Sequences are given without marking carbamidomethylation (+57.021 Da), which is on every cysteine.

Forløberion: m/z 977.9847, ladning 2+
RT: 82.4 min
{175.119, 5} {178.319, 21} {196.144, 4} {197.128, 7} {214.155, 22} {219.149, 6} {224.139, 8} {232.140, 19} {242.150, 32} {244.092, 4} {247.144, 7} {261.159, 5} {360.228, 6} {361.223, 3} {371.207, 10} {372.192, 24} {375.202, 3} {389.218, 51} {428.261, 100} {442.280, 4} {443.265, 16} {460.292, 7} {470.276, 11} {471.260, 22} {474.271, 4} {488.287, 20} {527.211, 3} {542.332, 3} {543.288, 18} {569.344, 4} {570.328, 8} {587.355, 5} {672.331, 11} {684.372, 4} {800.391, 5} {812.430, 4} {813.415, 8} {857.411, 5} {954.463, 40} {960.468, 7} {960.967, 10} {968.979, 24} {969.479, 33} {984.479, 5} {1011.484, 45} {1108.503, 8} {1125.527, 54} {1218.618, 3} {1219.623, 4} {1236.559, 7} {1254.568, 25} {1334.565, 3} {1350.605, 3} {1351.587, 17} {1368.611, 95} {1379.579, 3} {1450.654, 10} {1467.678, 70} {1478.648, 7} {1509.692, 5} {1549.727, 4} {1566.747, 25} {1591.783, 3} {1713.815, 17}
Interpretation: QLFVVNENGPGQEDPVGR
Posterior probability: 0.99
Close rivals: -
Modified residues: none
Calculated monoisotopic mass: 1953.9545 Da
Bond coverage: 15 of 17
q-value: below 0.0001
Order taken from the database: Q1-L2, P15-V16
Interpreted peaks:
{175.119, 5}[y1] {178.319, 21}[unknown] {196.144, 4}[unknown] {197.128, 7}[int(PV)] {214.155, 22}[a2] {219.149, 6}[int(FV-CO)] {224.139, 8}[b2-H2O] {232.140, 19}[y2] {242.150, 32}[b2] {244.092, 4}[int(NE)] {247.144, 7}[int(FV)] {261.159, 5}[int(LF)] {360.228, 6}[int(LFV)] {361.223, 3}[a3] {371.207, 10}[b3-H2O] {372.192, 24}[b3-NH3] {375.202, 3}[unknown] {389.218, 51}[b3] {428.261, 100}[y4] {442.280, 4}[unknown] {443.265, 16}[unknown] {460.292, 7}[a4] {470.276, 11}[b4-H2O] {471.260, 22}[b4-NH3] {474.271, 4}[unknown] {488.287, 20}[b4] {527.211, 3}[int(PGQED)] {542.332, 3}[unknown] {543.288, 18}[y5] {569.344, 4}[b5-H2O] {570.328, 8}[b5-NH3] {587.355, 5}[b5] {672.331, 11}[y6] {684.372, 4}[b6-NH3] {800.391, 5}[y7] {812.430, 4}[b7-H2O] {813.415, 8}[b7-NH3] {857.411, 5}[y8] {954.463, 40}[y9] {960.468, 7}[unknown] {960.967, 10}[unknown] {968.979, 24}[prec-H2O 2+] {969.479, 33}[prec-NH3 2+] {984.479, 5}[b9-NH3] {1011.484, 45}[y10] {1108.503, 8}[y11-NH3] {1125.527, 54}[y11] {1218.618, 3}[unknown] {1219.623, 4}[unknown] {1236.559, 7}[y12-H2O] {1254.568, 25}[y12] {1334.565, 3}[unknown] {1350.605, 3}[y13-H2O] {1351.587, 17}[y13-NH3] {1368.611, 95}[y13] {1379.579, 3}[unknown] {1450.654, 10}[y14-NH3] {1467.678, 70}[y14] {1478.648, 7}[unknown] {1509.692, 5}[b14-H2O] {1549.727, 4}[y15-NH3] {1566.747, 25}[y15] {1591.783, 3}[unknown] {1713.815, 17}[y16]

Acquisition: Conditions of this sample: organism: Homo sapiens; method: Orbitrap Fusion Lumos, trypsin digest, EThcD. enzyme=trypsin. For these spectra the fragmentation method was HCD.